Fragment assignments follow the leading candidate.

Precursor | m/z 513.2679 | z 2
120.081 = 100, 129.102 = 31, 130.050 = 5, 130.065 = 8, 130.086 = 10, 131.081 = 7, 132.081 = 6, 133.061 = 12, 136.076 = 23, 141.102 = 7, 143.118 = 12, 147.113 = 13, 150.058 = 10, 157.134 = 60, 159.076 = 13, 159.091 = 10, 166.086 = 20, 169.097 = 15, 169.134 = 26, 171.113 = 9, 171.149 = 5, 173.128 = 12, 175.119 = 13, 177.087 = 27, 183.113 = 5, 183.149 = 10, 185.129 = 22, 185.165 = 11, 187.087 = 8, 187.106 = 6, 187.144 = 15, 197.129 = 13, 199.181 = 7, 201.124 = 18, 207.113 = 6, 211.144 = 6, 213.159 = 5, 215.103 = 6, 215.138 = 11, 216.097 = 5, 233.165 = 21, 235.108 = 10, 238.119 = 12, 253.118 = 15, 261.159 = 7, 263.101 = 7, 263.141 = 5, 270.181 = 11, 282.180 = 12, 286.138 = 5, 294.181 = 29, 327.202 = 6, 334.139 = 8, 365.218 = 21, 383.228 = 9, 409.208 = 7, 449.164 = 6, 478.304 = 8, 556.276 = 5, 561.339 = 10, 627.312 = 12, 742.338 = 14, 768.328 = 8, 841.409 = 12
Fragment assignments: 120.081 (imm. F) | 129.102 (y1-H2O) | 130.086 (y1-NH3) | 147.113 (y1) | 157.134 (a2) | 185.129 (b2) | 286.138 (int. VDA) | 294.181 (y2) | 334.139 (int. DAF) | 409.208 (y3) | 449.164 (int. DAFD) | 556.276 (y4) | 627.312 (y5) | 742.338 (y6) | 841.409 (y7)
Leading candidate: ALVDAFDFK [confident, 99%]
Calculated mass: 1024.5229 Da
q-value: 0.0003
Measured neutral mass: 1024.521 Da
Termini: one end was not made by the enzyme
Order not fixed by the main ion series: A1-L2

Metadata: The sample under study is from Mus musculus. Sample conditions: material: kidney mitochondrial membranes; genotype: Ndufs4 knockout (-/-); health: Leigh syndrome model; time: age 4-5 weeks. The enzyme used for digestion was trypsin. The instrument was Q Exactive HF, and the fragmentation method was HCD.